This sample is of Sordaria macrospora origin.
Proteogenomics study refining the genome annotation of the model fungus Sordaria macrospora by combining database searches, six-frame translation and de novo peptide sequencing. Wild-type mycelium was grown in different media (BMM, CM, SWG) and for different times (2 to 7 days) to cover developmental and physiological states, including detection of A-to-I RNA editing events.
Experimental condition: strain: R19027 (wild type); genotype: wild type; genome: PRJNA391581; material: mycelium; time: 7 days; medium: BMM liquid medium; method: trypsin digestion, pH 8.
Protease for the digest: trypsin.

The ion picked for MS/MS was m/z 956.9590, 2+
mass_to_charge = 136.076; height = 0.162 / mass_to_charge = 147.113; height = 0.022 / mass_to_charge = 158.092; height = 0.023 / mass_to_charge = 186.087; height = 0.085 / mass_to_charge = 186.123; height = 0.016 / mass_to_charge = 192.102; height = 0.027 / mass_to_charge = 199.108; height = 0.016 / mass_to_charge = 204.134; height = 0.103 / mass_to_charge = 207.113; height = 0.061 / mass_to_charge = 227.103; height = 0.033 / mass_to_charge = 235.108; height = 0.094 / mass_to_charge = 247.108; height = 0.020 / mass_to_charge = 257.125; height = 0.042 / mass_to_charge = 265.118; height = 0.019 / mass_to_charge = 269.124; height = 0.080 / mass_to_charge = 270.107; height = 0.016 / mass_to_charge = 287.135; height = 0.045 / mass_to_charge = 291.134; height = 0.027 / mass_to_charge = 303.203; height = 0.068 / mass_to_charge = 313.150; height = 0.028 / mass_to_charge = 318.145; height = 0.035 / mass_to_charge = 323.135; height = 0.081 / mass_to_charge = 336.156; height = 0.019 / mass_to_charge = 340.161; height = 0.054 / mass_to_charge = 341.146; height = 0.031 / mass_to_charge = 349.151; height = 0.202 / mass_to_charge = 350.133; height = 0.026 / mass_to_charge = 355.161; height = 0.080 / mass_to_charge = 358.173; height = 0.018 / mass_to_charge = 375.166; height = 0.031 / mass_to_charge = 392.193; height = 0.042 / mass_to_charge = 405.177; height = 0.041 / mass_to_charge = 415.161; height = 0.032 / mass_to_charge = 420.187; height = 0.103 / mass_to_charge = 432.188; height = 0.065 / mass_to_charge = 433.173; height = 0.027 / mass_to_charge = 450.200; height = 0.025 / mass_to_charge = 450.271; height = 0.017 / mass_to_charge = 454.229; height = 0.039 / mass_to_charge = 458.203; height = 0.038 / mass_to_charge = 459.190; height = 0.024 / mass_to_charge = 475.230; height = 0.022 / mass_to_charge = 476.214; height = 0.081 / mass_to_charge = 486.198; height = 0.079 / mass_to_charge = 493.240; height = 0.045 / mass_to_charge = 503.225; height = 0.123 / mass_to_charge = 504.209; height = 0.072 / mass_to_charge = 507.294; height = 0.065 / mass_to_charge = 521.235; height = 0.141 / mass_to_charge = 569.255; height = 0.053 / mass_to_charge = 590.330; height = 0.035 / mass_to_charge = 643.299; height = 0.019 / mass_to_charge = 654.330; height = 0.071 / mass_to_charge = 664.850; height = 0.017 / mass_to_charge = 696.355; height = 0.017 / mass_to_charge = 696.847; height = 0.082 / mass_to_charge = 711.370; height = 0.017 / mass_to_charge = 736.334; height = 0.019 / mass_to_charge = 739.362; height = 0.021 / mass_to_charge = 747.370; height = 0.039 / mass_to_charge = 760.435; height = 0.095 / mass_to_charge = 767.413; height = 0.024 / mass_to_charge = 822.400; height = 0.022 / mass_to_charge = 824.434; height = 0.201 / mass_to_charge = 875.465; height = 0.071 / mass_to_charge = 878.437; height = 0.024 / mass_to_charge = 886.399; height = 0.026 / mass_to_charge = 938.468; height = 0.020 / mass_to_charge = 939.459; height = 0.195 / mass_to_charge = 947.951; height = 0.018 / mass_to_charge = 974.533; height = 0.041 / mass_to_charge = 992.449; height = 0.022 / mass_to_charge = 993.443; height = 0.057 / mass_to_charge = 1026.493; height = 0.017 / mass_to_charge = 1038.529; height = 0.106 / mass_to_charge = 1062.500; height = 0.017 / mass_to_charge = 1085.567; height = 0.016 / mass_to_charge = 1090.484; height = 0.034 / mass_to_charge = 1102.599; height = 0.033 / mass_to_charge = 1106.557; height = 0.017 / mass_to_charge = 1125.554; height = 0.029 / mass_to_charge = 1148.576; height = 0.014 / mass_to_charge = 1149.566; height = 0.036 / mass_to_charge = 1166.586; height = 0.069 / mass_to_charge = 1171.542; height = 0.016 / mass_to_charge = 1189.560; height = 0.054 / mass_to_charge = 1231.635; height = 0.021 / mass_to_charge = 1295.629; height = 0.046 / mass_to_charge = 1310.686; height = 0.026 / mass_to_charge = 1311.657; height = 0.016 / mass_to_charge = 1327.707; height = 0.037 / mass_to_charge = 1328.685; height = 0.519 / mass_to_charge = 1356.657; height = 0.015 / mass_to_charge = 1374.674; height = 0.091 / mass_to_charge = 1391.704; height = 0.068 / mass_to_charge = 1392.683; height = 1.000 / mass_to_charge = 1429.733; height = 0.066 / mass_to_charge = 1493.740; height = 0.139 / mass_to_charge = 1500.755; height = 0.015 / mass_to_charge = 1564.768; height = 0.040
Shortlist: {"YANATPEQVN(+0.98)GLM(+15.99)GFVGK": 0.99}
PTMs: deamidation on N10 and oxidation on M13; Calculated mass: 1911.9037 Da; Matched intensity: 76%; Bonds covered: 16 of 17; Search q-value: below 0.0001; Order not fixed by the main ion series: Y1-A2
Annotation:
m/z 136.08: Imm-Y
m/z 147.11: y1
m/z 158.09: int(AN-CO)
m/z 186.09: int(AN)
m/z 186.12: y2-H2O
m/z 199.11: int(TP)
m/z 204.13: y2
m/z 207.11: a2
m/z 227.10: int(PE)
m/z 235.11: b2
m/z 257.13: int(ANA)
m/z 269.12: int(NAT-H2O)
m/z 287.14: int(NAT)
m/z 303.20: y3
m/z 349.15: b3
m/z 355.16: int(PEQ)
m/z 358.17: int(ANAT)
m/z 392.19: a4
m/z 420.19: b4
m/z 433.17: int(N(+0.98)GLM(+15.99))
m/z 450.27: y4
m/z 454.23: int(PEQV)
m/z 493.24: a5
m/z 503.23: b5-H2O
m/z 504.21: b5-NH3
m/z 507.29: y5
m/z 521.24: b5
m/z 569.26: int(PEQVN(+0.98))
m/z 590.33: y6-CH4SO
m/z 654.33: y6
m/z 664.85: y13-CH4SO^2+
m/z 696.85: y13^2+
m/z 747.37: y14^2+
m/z 760.44: y8-CH4SO
m/z 767.41: y7
m/z 824.43: y8
m/z 875.47: y9-CH4SO
m/z 939.46: y9
m/z 947.95: precursor-H2O^2+
m/z 974.53: y10-CH4SO
m/z 1038.53: y10
m/z 1149.57: y11-NH3
m/z 1166.59: y11
m/z 1231.64: y12-CH4SO
m/z 1295.63: y12
m/z 1328.69: y13-CH4SO
m/z 1374.67: y13-H2O
m/z 1392.68: y13
m/z 1429.73: y14-CH4SO
m/z 1493.74: y14
m/z 1564.77: y15